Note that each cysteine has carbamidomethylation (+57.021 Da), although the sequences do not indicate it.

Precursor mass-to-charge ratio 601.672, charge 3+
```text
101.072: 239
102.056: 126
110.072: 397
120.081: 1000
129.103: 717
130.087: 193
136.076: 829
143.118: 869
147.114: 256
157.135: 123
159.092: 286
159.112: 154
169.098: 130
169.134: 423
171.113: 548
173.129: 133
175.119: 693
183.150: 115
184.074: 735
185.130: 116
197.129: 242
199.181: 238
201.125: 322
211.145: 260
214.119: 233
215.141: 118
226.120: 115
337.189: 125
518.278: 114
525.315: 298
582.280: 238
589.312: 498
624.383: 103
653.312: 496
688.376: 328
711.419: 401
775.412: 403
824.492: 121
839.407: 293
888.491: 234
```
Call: GIVNPVGTILSVAM[+15.9949]M[+15.9949]LR - 90%
Chemical formula: C78H139N21O23S2
Theoretical neutral mass: 1801.9794 Da
Share of listed intensity explained: 31%
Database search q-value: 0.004
From protein: 3-isopropylmalate dehydrogenase (leu-1, P34738)
Matched peaks:
a2: 143.118
b2: 171.113
y1: 175.119
y4-CH4SO: 518.278
y4: 582.280
y5-CH4SO: 589.312
y5: 653.312
y7-CH4SO: 775.412
y7: 839.407

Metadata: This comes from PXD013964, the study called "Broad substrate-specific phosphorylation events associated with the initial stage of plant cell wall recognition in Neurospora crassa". Species of origin: Neurospora crassa. The sample: strain: FGSC 2489; genotype: wild type; medium: Vogel's salts, pre-grown on 2% sucrose; treatment: D-galacturonic acid + L-rhamnose; dose: 1 mM each; time: 2 minute. The proteins were cleaved with trypsin. Recorded on Q Exactive.